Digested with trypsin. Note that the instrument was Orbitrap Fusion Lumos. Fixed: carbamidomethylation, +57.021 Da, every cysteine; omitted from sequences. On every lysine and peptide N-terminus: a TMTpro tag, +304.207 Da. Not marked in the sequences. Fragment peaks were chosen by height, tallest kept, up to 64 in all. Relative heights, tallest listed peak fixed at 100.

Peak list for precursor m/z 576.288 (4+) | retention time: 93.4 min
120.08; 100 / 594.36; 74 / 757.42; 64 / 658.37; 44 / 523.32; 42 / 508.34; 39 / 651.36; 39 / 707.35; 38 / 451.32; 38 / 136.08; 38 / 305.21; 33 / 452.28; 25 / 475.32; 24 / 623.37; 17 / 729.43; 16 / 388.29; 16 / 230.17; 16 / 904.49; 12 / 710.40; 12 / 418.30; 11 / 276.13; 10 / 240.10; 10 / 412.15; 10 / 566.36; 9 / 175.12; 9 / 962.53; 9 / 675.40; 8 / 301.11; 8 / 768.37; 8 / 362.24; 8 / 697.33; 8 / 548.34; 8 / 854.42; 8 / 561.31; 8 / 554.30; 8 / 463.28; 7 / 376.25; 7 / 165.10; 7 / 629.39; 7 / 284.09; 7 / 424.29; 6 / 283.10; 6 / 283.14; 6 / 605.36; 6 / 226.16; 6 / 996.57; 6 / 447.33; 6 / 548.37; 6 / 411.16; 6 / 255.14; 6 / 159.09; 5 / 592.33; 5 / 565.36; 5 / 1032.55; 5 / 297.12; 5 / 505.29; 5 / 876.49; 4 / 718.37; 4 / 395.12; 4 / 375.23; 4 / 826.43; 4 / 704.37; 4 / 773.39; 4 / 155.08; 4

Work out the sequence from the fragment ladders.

Given a precursor m/z of 576.288 and a charge of 4+, the neutral mass equals 2301.123 Da.

y series, C-terminal residue first, counted from water plus a proton (19.018):
y1 451.32: +432.30 = K(+304.21)
y2 508.34: +57.02 = G
y3 623.37: +115.03 = tentatively D
y4 710.40: +87.03 = S
Remainder from the last y ion to MH+: 1591.73 = residues left unassigned

b ladder from the N-terminus, baseline proton = 1.007:
b1 452.28: +451.27 = F with the terminal +304.21
b2 523.32: +71.04 = A
b3 594.36: +71.04 = A
b4 757.42: +163.06 = Y
b5 904.49: +147.07 = F
b6 1032.55: +128.06 = Q

The complement of y 710.40 lies 560.19 from b 1032.55: residues left unassigned

Result: FAAYFQ<560.19>S<115.03>GK, incomplete where a mass is shown.

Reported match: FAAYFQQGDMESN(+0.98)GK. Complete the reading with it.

The gap of 560.19 is QGDME, calculated 560.190.
The gap of 115.03 is N(+0.98), calculated 115.027.
Total: 2301.123 Da calculated, 2301.123 Da from the precursor.

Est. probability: 0.99
Assigned peaks:
m/z 120.08: Imm-F
m/z 136.08: Imm-Y
m/z 226.16: y1++
m/z 276.13: FQ internal
m/z 301.11: QGD internal
m/z 305.21: intact tag
m/z 424.29: a1
m/z 451.32: y1
m/z 452.28: b1
m/z 508.34: y2
m/z 523.32: b2
m/z 566.36: a3
m/z 594.36: b3
m/z 605.36: y3-H2O
m/z 623.37: y3
m/z 710.40: y4
m/z 729.43: a4
m/z 757.42: b4
m/z 876.49: a5
m/z 904.49: b5
m/z 1032.55: b6